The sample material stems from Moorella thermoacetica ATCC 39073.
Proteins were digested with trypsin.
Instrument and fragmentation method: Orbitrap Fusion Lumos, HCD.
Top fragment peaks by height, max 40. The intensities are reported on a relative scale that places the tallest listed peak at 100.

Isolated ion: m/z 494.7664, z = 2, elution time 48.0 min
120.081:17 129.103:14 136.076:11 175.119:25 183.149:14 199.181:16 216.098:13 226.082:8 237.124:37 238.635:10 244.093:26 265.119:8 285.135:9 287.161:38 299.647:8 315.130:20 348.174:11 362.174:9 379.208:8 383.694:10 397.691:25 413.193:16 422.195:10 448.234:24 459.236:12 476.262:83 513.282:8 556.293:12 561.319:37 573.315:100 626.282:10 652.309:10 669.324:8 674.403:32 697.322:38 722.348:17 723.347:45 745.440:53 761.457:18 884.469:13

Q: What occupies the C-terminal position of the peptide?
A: Arginine (R).

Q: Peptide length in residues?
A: Number of residues: 9.

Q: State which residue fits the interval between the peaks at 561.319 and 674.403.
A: The residue matching the gap of 113.084 is leucine or isoleucine (L/I), residue mass 113.084.

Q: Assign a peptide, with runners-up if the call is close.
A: NEALLAMAR
Reliability: confident

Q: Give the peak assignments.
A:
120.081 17 n/a
129.103 14 n/a
136.076 11 n/a
175.119 25 y1
183.149 14 n/a
199.181 16 n/a
216.098 13 a2
226.082 8 b2-H2O
237.124 37 n/a
238.635 10 n/a
244.093 26 b2
265.119 8 n/a
285.135 9 n/a
287.161 38 n/a
299.647 8 n/a
315.130 20 b3
348.174 11 n/a
362.174 9 n/a
379.208 8 n/a
383.694 10 n/a
397.691 25 n/a
413.193 16 n/a
422.195 10 n/a
448.234 24 y4
459.236 12 n/a
476.262 83 n/a
513.282 8 n/a
556.293 12 n/a
561.319 37 y5
573.315 100 n/a
626.282 10 n/a
652.309 10 n/a
669.324 8 n/a
674.403 32 y6
697.322 38 n/a
722.348 17 n/a
723.347 45 n/a
745.440 53 y7
761.457 18 n/a
884.469 13 n/a
Probable co-eluting peptide: FHHGFAPLPPGFR [z=3] - 285.135 (b2) | 379.208 (y3) | 422.195 (b3) | 476.262 (y4) | 573.315 (y5) | 626.282 (b5) | 697.322 (b6)